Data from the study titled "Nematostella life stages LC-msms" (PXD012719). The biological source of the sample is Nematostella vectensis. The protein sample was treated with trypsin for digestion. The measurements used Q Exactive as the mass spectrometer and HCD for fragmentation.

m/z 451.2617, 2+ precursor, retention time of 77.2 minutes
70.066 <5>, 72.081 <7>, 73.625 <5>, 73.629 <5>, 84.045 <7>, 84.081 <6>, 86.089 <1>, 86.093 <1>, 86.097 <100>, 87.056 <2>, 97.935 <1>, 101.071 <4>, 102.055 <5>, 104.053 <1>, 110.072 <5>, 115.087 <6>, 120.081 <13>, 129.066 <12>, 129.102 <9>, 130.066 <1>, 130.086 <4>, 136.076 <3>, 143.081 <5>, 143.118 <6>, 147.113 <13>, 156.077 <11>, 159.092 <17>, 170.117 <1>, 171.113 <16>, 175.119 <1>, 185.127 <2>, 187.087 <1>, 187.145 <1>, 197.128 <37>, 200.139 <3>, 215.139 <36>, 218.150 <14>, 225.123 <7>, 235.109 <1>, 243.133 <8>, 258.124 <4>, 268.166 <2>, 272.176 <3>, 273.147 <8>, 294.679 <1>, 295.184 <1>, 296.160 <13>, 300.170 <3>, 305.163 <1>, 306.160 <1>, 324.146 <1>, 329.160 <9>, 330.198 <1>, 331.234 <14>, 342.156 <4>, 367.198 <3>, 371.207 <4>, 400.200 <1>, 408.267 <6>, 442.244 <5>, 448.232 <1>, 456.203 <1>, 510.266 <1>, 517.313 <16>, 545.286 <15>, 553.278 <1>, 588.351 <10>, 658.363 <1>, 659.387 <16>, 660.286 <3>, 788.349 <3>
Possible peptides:
- EIAAWLAK	99%
Monoisotopic mass: 900.5069 Da | Bonds covered: 6 of 7 | Protein match: Peptidase C1A papain C-terminal domain-containing protein (NEMVEDRAFT_v1g204928, A7S0K3) | Location: 181-188 | Measured neutral mass: 900.509 Da | Residues the ladder does not order: E1-I2
Peak assignments: 147.113 = y1 +K | 218.150 = y2 +A | 331.234 = y3 +L | 517.313 = y4 +W | 588.351 = y5 +A | 294.679 = y5^2+ | 659.387 = y6 +A | 330.198 = y6^2+ | 243.133 = b2 +EI | 129.102 = y1-H2O | 130.086 = y1-NH3 | 200.139 = y2-H2O | 225.123 = b2-H2O | 296.160 = b3-H2O | 367.198 = b4-H2O | 553.278 = b5-H2O | 102.055 = a1 | 215.139 = a2 | 115.087 = internal AA-CO | 143.081 = internal AA | 185.127 = internal IA | 258.124 = internal AW | 272.176 = internal WL-CO | 300.170 = internal WL | 329.160 = internal AAW | 371.207 = internal AWL | 442.244 = internal IAAW | 84.045 = Imm-E-H2O | 84.081 = Imm-K-NH3 | 86.097 = Imm-L/I | 159.092 = Imm-W